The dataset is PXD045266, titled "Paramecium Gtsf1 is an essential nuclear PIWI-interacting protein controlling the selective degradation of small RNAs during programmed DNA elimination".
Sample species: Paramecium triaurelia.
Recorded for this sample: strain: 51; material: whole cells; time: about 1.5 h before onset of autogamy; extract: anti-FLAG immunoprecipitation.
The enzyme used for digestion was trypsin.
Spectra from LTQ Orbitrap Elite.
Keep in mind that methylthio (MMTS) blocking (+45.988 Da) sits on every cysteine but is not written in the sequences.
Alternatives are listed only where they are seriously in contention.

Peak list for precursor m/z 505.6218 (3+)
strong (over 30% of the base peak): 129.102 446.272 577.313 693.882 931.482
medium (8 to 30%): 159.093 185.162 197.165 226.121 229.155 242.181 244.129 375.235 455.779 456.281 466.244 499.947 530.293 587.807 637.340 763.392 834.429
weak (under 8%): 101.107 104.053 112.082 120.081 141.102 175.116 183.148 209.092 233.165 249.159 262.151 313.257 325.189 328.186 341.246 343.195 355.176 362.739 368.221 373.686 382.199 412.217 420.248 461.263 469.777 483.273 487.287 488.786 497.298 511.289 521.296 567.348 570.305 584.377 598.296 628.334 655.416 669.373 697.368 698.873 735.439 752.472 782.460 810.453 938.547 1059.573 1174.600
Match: KLVDKPAWMALSR - low; KIVDKPAWMALSR - low
Leucine and isoleucine cannot be told apart here.
Measured neutral mass: 1513.844 Da
Labelled peaks for the leading candidate:
101.107	a1
104.053	imm(M)
159.093	imm(W)
244.129	int(DK)
262.151	y2
313.257	a3
328.186	int(LVD)
343.195	int(VDK)
355.176	int(PAW)
368.221	b7-17^2
373.686	y6-17^2
375.235	y3
382.199	y6^2
412.217	int(DKPA)
446.272	y4
456.281	b4
461.263	b8-17^2
466.244	y8^2
469.777	b8^2
483.273	int(KPAW)
499.947	precursor-17^3
530.293	y9^2
567.348	b5-17
577.313	y5
584.377	b5
587.807	y10^2
628.334	y11-18^2
637.340	y11^2
693.882	y12^2
735.439	b7-17
752.472	b7
763.392	y6
834.429	y7
931.482	y8
938.547	b8
1059.573	y9
1174.600	y10